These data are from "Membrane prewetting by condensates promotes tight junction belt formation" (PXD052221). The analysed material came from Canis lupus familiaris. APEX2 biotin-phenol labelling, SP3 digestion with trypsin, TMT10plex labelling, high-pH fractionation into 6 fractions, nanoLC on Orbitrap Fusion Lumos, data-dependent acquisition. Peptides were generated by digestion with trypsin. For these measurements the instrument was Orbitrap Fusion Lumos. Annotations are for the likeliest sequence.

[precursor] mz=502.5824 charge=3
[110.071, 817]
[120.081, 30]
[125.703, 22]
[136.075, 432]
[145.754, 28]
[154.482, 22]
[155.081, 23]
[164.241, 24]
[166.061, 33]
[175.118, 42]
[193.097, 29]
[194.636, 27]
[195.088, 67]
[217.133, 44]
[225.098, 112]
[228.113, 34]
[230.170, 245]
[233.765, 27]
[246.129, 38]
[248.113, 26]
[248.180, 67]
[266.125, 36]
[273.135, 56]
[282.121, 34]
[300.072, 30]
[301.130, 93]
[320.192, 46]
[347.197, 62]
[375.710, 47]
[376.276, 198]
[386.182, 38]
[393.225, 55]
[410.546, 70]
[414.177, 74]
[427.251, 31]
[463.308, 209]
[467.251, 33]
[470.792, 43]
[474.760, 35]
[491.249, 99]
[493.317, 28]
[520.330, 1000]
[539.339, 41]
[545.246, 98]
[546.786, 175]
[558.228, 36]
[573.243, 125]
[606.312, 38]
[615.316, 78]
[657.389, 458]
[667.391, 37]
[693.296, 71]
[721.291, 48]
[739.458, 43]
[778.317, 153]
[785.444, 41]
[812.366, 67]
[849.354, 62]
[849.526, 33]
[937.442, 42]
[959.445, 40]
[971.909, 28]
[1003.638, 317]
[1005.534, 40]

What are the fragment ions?
| m/z | ion |
|---|---|
| 110.071 | imm H |
| 136.075 | imm Y |
| 195.088 | internal HG |
| 225.098 | internal HS |
| 230.170 | intact tag |
| 266.125 | internal GAH |
| 273.135 | internal YH-28 |
| 282.121 | internal HSG |
| 301.130 | internal YH |
| 320.192 | y4-18^2 |
| 376.276 | y1 |
| 386.182 | a3 |
| 393.225 | y6^2 |
| 410.546 | y10^3 |
| 414.177 | b3 |
| 463.308 | y2 |
| 474.760 | y7^2 |
| 520.330 | y3 |
| 546.786 | y9^2 |
| 558.228 | b5 |
| 606.312 | y10-18^2 |
| 615.316 | y10^2 |
| 657.389 | y4 |
| 693.296 | a6 |
| 721.291 | b6 |
| 778.317 | b7 |
| 785.444 | y6 |
| 849.354 | b8 |
| 1005.534 | y8 |

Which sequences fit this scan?
[Acetyl]-AYHSGYGAHGSK[TMT6plex] [almost certain, 99%]